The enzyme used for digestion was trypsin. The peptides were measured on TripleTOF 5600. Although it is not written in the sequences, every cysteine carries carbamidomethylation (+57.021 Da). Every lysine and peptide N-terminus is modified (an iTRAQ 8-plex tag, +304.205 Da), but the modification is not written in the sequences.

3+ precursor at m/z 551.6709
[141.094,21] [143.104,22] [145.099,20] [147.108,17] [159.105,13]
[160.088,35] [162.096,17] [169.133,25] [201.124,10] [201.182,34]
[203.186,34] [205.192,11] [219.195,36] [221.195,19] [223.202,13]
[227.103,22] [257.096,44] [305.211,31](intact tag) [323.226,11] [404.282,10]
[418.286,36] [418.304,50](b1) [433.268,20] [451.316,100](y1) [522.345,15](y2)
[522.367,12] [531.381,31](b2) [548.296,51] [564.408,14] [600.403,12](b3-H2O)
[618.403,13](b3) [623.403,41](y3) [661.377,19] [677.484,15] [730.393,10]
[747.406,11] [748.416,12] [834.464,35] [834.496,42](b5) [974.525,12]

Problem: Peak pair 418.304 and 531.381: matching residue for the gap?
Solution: Gap of 113.077 observed, consistent with residue mass 113.084 for leucine or isoleucine (L/I).

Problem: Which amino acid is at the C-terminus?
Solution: That is lysine (K).

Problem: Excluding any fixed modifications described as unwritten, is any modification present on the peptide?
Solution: None.

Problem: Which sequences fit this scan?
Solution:
  LLSTDPVTAK | high, 99%

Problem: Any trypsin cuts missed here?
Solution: Zero missed sites.

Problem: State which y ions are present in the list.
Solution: y1, y2 and y3.